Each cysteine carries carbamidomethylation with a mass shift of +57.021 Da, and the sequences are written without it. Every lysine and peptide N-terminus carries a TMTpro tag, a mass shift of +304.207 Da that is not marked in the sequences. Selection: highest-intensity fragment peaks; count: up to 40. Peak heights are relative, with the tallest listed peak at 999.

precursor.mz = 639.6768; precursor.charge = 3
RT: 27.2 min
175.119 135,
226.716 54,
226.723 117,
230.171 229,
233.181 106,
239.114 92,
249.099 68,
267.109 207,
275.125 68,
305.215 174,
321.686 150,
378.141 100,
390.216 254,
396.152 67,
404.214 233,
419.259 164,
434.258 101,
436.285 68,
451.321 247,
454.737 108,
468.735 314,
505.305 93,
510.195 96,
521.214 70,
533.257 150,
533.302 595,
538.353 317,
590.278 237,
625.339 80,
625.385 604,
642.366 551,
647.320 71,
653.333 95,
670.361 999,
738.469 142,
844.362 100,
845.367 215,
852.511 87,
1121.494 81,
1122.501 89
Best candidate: NNHHEENISSK
Estimated confidence: very strong, 99%
Calculated monoisotopic mass: 1915.9997 Da | Share of listed intensity explained: 74% | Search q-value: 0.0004 | Measured neutral mass: 1916.009 Da
Assignments: {"239.11": "internal HE-CO", "249.10": "internal HE-H2O", "267.11": "internal HE", "275.13": "internal HH", "305.22": "cleaved tag", "378.14": "internal HEE-H2O", "396.15": "internal HEE", "404.21": "b4++", "419.26": "b1+", "451.32": "y1+", "468.74": "b5++", "505.31": "a2+", "510.20": "internal HEEN", "533.26": "b6++", "533.30": "b2+", "538.35": "y2+", "590.28": "b7++", "625.39": "y3+", "642.37": "a3+", "653.33": "b3-NH3+", "670.36": "b3+", "738.47": "y4+", "852.51": "y5+"}

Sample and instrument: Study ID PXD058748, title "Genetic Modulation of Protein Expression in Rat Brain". Taxon: Rattus norvegicus. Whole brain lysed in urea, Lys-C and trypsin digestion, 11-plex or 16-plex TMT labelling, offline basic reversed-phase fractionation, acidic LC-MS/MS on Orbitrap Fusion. Experimental condition: material: whole brain. Cleaved with trypsin. Instrument = Orbitrap Fusion; fragmentation = HCD.